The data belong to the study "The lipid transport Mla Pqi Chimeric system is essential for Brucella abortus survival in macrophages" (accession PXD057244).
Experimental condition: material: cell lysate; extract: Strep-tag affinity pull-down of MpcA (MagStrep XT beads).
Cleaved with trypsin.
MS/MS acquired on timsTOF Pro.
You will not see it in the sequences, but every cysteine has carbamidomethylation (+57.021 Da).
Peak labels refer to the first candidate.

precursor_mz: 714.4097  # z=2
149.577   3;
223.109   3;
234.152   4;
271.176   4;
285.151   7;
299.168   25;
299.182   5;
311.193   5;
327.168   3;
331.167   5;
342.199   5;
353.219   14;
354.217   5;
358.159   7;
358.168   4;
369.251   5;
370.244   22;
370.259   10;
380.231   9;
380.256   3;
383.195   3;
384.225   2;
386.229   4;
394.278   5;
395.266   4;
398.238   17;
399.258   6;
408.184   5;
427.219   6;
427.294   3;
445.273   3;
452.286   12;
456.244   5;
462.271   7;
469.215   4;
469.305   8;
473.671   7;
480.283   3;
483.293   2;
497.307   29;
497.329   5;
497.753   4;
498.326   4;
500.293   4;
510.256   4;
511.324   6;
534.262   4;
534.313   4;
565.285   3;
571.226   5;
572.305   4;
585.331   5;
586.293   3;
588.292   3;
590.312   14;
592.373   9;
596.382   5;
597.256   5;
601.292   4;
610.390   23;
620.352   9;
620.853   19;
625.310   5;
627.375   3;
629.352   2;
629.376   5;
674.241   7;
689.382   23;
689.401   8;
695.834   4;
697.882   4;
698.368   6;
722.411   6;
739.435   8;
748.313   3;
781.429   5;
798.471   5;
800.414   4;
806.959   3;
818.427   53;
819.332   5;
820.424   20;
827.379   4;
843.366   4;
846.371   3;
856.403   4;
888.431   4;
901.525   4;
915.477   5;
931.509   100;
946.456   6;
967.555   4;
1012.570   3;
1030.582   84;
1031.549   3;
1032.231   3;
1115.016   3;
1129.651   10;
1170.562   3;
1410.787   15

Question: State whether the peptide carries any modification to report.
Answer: No modification to report.

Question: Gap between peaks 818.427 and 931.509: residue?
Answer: The interval measures 113.082 and matches leucine or isoleucine (L/I), residue mass 113.084.

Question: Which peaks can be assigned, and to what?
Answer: 590.31 -> y5, 689.38 -> y6 +V, 818.43 -> y7 +E, 931.51 -> y8 +I, 1030.58 -> y9 +V, 1129.65 -> y10 +V, 629.35 -> y11++ +Q, 299.17 -> b3 +LGQ, 398.24 -> b4 +V, 497.31 -> b5 +V, 610.39 -> b6 +I, 739.44 -> b7 +E, 967.56 -> b9 +VE, 572.31 -> y5-H2O, 800.41 -> y7-H2O, 1012.57 -> y9-H2O, 620.35 -> y11-H2O++, 620.85 -> y11-NH3++, 380.23 -> b4-H2O, 480.28 -> b5-NH3, 592.37 -> b6-H2O, 722.41 -> b7-NH3, 271.18 -> a3, 370.24 -> a4, 342.20 -> internal VIE, 358.16 -> internal EVE, 384.23 -> internal GQVV, 456.24 -> internal VENL

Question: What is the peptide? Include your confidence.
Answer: LGQVVIEVENLSK
Confidence in the match: 0.99

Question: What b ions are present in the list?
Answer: b3, b4, b5, b6, b7 and b9.

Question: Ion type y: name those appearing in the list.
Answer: y5, y6, y7, y8, y9, y10 and y11.

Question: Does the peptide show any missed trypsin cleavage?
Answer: Count: 0.

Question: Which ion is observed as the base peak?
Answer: m/z 931.509 is y8: the last 8 residues (IEVENLSK), charge 1+.